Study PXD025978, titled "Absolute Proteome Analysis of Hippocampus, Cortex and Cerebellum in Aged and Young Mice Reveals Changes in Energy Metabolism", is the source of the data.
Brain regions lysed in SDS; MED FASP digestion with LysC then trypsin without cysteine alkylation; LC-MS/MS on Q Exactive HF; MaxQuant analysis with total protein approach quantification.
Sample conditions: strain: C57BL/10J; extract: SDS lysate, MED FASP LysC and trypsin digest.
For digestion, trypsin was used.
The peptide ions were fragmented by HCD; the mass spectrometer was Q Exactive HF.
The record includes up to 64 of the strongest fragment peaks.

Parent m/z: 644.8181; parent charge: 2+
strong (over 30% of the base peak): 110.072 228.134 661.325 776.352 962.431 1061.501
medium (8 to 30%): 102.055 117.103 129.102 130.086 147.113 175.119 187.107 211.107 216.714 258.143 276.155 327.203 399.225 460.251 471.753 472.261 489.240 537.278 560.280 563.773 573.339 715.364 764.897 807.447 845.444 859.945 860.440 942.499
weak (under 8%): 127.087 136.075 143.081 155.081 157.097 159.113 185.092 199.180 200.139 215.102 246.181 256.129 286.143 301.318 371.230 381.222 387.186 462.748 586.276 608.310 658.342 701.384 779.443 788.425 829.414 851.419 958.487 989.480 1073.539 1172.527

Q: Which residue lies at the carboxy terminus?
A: It is arginine (R).

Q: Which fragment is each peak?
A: 175.119 [y1], 489.240 [y4], 560.280 [y5], 661.325 [y6], 776.352 [y7], 962.431 [y8], 1061.501 [y9], 228.134 [b2], 327.203 [b3], 1172.527 [y10-NH3], 586.276 [y10-H2O++], 211.107 [b2-NH3], 200.139 [a2], 102.055 [immonium E]

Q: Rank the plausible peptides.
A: VQVWDTAGQER
Probability: 0.99

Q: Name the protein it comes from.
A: Ras-related protein Rab-33A (Rab33a, P97950), residues 87 to 97.

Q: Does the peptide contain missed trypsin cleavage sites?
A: No site was missed.

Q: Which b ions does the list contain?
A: b2 and b3.

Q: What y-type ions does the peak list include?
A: y1, y4, y5, y6, y7, y8 and y9.